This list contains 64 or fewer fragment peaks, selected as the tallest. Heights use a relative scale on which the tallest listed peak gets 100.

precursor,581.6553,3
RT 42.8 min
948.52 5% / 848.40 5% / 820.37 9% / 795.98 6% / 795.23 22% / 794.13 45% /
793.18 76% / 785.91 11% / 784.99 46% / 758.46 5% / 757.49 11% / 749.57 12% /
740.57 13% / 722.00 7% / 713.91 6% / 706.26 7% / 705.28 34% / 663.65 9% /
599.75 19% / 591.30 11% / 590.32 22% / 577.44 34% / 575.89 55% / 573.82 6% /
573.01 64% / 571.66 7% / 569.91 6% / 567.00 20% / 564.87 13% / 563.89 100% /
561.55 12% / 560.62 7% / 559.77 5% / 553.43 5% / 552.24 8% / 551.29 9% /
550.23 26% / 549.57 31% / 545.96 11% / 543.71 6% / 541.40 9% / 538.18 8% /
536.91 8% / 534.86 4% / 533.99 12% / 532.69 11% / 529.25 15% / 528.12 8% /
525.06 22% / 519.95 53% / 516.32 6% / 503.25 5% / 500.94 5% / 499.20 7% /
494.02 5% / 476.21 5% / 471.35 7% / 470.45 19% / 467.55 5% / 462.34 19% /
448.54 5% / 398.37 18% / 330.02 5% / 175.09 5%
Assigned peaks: 175.09 is y1 +R, 590.32 is y6, 705.28 is y7 +D, 820.37 is y8 +D, 948.52 is y9 +Q, 722.00 is y11 2+ +K[+229.1629]H, 398.37 is b3 2+ +[+229.1629]-AK[+229.1629]H, 462.34 is b4 2+ +Q, 519.95 is b5 2+ +D, 577.44 is b6 2+ +D, 663.65 is b8 2+ +TA, 713.91 is b9 2+ +T, 749.57 is b10 2+ +A, 784.99 is b11 2+ +A, 740.57 is b10-H2O 2+, 575.89 is parent-H2O 3+, 591.30 is y6 13C, 706.26 is y7 13C
Top candidate: [+229.1629]-AK[+229.1629]HQDDTATAAR
Confidence in the match: 99%
Runners-up: -
Molecular formula: C67[13C]8H125N21[15N]2O24 | Theoretical neutral mass: 1741.9477 Da | Precursor error: -2.1 ppm | Intensity explained: 34% | From protein: Coiled-coil and C2 domain-containing protein 1A (Cc2d1a, Q66HA5) | Order not fixed by the main ion series: K2-H3, T7-A8

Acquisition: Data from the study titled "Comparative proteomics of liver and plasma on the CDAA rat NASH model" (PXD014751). The sample was taken from Rattus norvegicus. Conditions of this sample: strain: Han Wistar (RjHan:WI); time: 12 weeks on diet; diet: CDAA and CSAA animals mixed in one TMT plex. Cleavage enzyme: trypsin. Instrument: Orbitrap Fusion Lumos (fragmentation by CID). MS2 resolution: low (0.5 m/z tolerance).